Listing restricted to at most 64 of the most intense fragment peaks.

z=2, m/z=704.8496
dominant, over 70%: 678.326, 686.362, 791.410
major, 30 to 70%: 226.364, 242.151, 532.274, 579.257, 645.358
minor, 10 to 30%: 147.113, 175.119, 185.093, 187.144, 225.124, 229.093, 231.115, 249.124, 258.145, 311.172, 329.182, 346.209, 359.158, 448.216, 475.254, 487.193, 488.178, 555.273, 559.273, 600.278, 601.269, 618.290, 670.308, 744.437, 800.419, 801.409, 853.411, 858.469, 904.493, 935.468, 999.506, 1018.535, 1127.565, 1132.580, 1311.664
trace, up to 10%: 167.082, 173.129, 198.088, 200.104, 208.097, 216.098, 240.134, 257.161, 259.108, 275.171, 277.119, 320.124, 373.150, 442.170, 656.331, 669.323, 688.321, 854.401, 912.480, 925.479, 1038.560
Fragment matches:
ion	m/z
y1	175.119
a2	249.124
b2-H2O	259.108
b2	277.119
b3-H2O	373.150
y4	448.216
b4-H2O	487.193
b4-NH3	488.178
y5	579.257
b5-H2O	600.278
b5-NH3	601.269
b5	618.290
y6	678.326
y7	791.410
y8	904.493
y9	1018.535
y10	1132.580
Leading candidate: EFNNLLVMGTDR
Estimated probability: 99%
PTMs: none; Error: +2.1 ppm; Matched intensity: 38%; Bond coverage: 8 of 11; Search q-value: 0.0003; From protein: Liprin-alpha-1 (PPFIA1, Q13136); Position in protein: 1113-1124; Precursor neutral mass: 1407.685 Da; Order not fixed by the main ion series: E1-F2, G9-D11

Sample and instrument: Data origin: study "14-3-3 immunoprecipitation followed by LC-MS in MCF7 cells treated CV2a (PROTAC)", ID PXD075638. The analysed material came from Homo sapiens. Conditions of this sample: strain: MCF7; material: cells; extract: pan-14-3-3 immunoprecipitation. The proteins were cleaved with trypsin. The mass spectrometer used was Orbitrap Exploris 480, with HCD as the fragmentation method.